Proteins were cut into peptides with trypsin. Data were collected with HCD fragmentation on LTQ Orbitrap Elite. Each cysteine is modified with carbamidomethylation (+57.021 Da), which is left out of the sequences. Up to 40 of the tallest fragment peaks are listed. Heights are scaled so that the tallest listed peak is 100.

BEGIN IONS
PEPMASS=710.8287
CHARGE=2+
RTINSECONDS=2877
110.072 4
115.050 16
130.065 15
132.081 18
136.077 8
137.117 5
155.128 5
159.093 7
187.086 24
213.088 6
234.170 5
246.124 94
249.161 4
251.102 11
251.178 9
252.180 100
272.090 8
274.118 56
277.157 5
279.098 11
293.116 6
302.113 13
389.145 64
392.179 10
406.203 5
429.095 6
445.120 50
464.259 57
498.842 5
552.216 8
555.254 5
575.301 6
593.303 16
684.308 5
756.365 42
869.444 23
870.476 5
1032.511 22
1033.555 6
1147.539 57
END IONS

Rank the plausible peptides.
SWDYLYEPDPK(+8.01) (confidence 0.99)

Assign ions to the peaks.
  155.128 y1+
  252.180 y2+
  464.259 y4+
  593.303 y5+
  756.365 y6+
  869.444 y7+
  1032.511 y8+
  1147.539 y9+
  274.118 b2+
  389.145 b3+
  137.117 y1-H2O+
  234.170 y2-H2O+
  246.124 a2+
  213.088 internal PD
  249.161 internal YL-CO
  251.102 internal DY-CO
  277.157 internal YL
  279.098 internal DY
  293.116 internal YE
  302.113 internal WD
  392.179 internal DYL
  136.077 imm. Y
  159.093 imm. W

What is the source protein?
ATP synthase gamma chain (atpG, P0ABA8), residues 203 to 213.